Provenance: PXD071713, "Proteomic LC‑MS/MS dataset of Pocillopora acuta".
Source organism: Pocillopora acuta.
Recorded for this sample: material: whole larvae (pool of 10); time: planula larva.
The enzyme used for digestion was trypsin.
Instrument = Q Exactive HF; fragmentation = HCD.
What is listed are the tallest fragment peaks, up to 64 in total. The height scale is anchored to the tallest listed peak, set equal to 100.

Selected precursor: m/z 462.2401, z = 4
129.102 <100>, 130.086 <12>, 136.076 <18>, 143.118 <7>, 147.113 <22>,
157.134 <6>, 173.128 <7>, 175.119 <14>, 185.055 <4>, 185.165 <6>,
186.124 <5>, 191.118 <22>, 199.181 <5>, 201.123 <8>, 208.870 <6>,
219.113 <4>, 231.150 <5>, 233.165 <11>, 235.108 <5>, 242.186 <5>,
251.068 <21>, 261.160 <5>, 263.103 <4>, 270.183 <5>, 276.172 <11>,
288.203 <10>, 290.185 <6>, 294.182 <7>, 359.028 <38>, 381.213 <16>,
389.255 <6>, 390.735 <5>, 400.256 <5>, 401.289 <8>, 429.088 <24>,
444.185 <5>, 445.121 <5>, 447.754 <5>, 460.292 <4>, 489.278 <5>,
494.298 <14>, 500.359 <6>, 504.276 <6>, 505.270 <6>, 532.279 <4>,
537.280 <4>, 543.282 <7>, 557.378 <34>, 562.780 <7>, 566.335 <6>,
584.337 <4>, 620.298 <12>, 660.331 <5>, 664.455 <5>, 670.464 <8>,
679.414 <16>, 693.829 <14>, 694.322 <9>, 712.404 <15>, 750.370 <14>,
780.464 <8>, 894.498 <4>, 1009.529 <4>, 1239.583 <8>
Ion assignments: {"y1-H2O": 129.102, "y1-NH3": 130.086, "y1": 147.113, "a2": 191.118, "b2": 219.113, "y2-H2O": 276.172, "y2": 294.182, "y3": 381.213, "int(FKL)": 389.255, "y7^2+": 390.735, "int(TGKI)": 400.256, "y8^2+": 447.754, "b4": 460.292, "y4": 494.298, "y9^2+": 505.270, "y14^3+": 543.282, "y10^2+": 562.780, "y11^2+": 620.298, "y6": 679.414, "y12^2+": 693.829, "y13^2+": 750.370, "y7": 780.464, "y8": 894.498, "y9": 1009.529, "y11": 1239.583}
Match: AFKLFDDDNTGKISFK
Probability: 0.99
Lower-ranked matches: -
Mods: none | Share of listed intensity explained: 48% | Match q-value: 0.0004 | Measured neutral mass: 1844.931 Da